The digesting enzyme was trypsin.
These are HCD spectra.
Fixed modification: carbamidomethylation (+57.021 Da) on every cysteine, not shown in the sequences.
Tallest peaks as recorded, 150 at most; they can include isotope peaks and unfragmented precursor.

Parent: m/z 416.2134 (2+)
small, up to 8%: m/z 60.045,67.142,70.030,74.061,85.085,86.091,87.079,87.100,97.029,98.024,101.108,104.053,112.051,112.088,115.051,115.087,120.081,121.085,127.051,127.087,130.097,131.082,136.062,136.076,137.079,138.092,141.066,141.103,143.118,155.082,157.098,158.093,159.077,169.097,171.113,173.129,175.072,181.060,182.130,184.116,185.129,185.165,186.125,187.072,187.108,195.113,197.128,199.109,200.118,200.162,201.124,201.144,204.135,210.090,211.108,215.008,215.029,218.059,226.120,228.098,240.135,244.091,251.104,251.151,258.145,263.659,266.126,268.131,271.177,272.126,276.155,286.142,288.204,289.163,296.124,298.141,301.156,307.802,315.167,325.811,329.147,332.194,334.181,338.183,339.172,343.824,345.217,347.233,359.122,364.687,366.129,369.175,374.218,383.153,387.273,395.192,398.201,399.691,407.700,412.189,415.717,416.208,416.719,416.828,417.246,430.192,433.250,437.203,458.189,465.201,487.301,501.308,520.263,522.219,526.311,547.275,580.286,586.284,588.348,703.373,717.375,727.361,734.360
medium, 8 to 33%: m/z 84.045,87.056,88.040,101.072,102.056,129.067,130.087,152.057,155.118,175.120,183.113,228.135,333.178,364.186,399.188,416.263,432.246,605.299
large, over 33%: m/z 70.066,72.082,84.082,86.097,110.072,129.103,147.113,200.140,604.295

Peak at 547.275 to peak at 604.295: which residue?
The spacing of 57.020 matches glycine (G), whose residue mass is 57.021.

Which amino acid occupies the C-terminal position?
Lysine, written K.

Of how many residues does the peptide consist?
8 residues in total.

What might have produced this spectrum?
NLGDVGEK
How sure: very strong, 99%

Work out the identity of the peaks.
72.082  imm. V
84.045  imm. E-H2O
84.082  imm. K-NH3
85.085  imm. K-NH3+i
86.097  imm. L/I
87.056  a1
87.100  imm. L/I+i
88.040  imm. D
101.108  imm. K
102.056  imm. E
129.103  y1-H2O
130.087  y1-NH3
143.118  int. LG-CO
147.113  y1
157.098  int. VG
159.077  int. GE-CO
171.113  int. LG
187.072  int. GE
200.140  a2
201.144  a2+i
211.108  b2-NH3
228.135  b2
258.145  y2-H2O
268.131  b3-NH3
272.126  int. GDV
276.155  y2
286.142  int. LGD
315.167  y3-H2O
329.147  int. GDVG
333.178  y3
334.181  y3+i
383.153  b4-NH3
407.700  precursor-NH3²⁺
432.246  y4
433.250  y4+i
547.275  y5
586.284  y6-H2O
604.295  y6
605.299  y6+i
717.375  y7

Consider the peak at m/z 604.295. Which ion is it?
The peak at m/z 604.295 is the ion y6, which here means the last 6 residues (GDVGEK), charge 1+.

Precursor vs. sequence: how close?
Calculated m/z 416.2140 implies an error of -1.4 ppm.

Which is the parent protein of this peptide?
Exosome complex exonuclease RRP44 (DIS3, Q9Y2L1), residues 419 to 426.

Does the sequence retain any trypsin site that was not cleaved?
None.